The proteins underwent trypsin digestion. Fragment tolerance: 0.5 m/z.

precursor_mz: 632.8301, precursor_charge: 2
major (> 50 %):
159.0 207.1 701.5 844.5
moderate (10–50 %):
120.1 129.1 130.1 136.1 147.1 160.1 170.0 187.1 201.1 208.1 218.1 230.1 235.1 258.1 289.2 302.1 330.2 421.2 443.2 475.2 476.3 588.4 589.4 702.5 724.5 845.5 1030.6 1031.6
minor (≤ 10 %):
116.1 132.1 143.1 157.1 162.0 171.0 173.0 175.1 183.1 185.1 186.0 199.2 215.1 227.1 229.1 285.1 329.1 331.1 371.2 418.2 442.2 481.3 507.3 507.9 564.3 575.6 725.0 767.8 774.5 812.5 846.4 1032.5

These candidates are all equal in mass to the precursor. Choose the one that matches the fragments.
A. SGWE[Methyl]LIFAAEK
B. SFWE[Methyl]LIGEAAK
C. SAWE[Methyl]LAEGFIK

The answer is B. Matched ions (b and y): 4 for A, 12 for B and 3 for C.

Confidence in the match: probable, 90%
Assignments: y1 147.1, y2 218.1, y3 289.2, y4 418.2, y5 475.2, y6 588.4, y7 701.5, y8 844.5, y9 1030.6, b2 235.1, b3 421.2, b4 564.3, y1-H2O 129.1, y2-NH3 201.1, y5-H2O²⁺ 229.1, a2 207.1, immonium F 120.1, immonium W 159.0, y5+i 476.3, y6+i 589.4, y7+i 702.5, y8+i 845.5, y9+i 1031.6